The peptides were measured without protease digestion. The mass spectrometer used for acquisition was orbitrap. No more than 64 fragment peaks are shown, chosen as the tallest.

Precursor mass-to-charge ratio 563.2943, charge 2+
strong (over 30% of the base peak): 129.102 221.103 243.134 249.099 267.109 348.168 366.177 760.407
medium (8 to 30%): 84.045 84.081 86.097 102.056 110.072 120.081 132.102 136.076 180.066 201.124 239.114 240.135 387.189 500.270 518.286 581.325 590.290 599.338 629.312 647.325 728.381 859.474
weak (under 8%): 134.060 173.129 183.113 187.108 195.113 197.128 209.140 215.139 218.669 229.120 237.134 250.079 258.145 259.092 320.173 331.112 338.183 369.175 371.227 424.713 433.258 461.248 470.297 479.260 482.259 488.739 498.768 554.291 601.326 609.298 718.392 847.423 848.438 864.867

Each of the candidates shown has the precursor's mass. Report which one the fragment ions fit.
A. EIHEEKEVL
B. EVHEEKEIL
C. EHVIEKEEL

Answer: C, EHVIEKEEL. How many b and y ions does each candidate match? 3 for A, 5 for B and 10 for C.

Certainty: 99%
Peak annotations:
b2-H2O 249.099
b2 267.109
b3 366.177
b3-H2O 348.168
y6 760.407
y2-H2O 243.134
Imm-L/I 86.097
y7 859.474
b4^2 240.135
Imm-H 110.072
Imm-K-NH3 84.081
y5-H2O 629.312
y5 647.325
y4 518.286
a1 102.056
y1 132.102
y4-H2O 500.270
a2 239.114
b5-H2O 590.290
internal EKE 387.189
Imm-E-H2O 84.045
internal EK 258.145
internal HV-CO 209.140
b4-H2O 461.248
internal EE 259.092
internal EKE-H2O 369.175
internal VIEK 470.297
b8-H2O^2 488.739
b4 479.260
y8^2 498.768
b7-H2O 847.423
b6-H2O 718.392
a3 338.183
internal IEK 371.227
internal HV 237.134
b7-NH3^2 424.713
p-H2O^2 554.291